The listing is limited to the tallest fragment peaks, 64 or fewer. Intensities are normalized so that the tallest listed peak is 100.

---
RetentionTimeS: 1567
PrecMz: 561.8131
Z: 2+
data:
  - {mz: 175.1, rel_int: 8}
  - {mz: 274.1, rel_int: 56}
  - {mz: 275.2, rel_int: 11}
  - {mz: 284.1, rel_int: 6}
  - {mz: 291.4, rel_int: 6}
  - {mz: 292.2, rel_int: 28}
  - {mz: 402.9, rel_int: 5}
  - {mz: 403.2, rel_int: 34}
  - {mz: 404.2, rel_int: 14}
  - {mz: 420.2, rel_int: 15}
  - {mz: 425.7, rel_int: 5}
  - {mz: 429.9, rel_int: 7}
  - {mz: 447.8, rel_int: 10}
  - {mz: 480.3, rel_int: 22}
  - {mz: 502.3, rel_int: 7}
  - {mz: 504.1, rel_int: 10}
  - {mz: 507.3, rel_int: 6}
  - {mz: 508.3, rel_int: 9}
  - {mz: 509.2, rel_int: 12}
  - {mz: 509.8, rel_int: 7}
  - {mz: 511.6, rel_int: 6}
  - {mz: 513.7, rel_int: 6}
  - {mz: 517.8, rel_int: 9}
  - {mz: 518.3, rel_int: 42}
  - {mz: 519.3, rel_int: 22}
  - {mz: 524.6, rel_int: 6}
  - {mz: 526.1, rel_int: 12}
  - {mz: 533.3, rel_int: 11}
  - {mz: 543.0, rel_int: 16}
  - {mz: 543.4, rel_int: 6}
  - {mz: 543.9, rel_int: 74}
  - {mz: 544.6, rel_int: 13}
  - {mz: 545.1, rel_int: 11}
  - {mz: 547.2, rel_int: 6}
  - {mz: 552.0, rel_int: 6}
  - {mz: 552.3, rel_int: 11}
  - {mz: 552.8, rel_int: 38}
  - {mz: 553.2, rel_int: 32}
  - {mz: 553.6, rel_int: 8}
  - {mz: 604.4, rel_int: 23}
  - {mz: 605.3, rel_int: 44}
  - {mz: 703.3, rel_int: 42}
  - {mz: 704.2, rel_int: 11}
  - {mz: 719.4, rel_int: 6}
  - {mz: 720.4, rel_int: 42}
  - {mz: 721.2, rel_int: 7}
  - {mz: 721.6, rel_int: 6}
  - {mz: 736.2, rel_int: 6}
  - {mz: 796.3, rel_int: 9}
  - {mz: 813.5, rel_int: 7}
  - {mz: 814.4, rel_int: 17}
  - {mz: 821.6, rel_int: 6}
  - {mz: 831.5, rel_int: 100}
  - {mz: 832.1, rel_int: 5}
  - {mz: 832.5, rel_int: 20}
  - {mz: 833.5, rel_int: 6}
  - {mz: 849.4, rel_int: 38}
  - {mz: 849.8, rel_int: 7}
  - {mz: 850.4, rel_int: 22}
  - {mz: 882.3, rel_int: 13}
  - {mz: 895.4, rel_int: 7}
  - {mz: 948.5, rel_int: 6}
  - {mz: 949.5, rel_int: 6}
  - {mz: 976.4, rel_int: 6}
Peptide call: YKQVAEIGSK
Reliability: secure, 99%
Modifications: none
Formula: C50H83N13O16
Calculated mass: 1121.6081 Da
Measured neutral mass: 1121.612 Da
Order not shown by the fragments: G8-S9
Fragment annotation:
- 831.5: y8
- 274.1: b2-H2O
- 703.3: y7
- 552.8: precursor-H2O 2+
- 403.2: b3-NH3
- 292.2: b2
- 604.4: y6
- 480.3: y9 2+
- 519.3: b4
- 832.5: b7
- 814.4: b7-H2O or y8-NH3
- 420.2: b3
- 404.2: y4
- 533.3: y5
- 704.2: y7 isotope
- 813.5: y8-H2O
- 502.3: b4-NH3
- 719.4: b6
- 948.5: a9
- 976.4: b9
- 833.5: b7 isotope

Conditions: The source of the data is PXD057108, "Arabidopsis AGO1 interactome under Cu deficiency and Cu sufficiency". Sampled organism(s): Arabidopsis thaliana. Digested with trypsin. Run on Orbitrap Fusion, fragmented with CID. Fragment masses are of low resolution, good to about 0.5 m/z.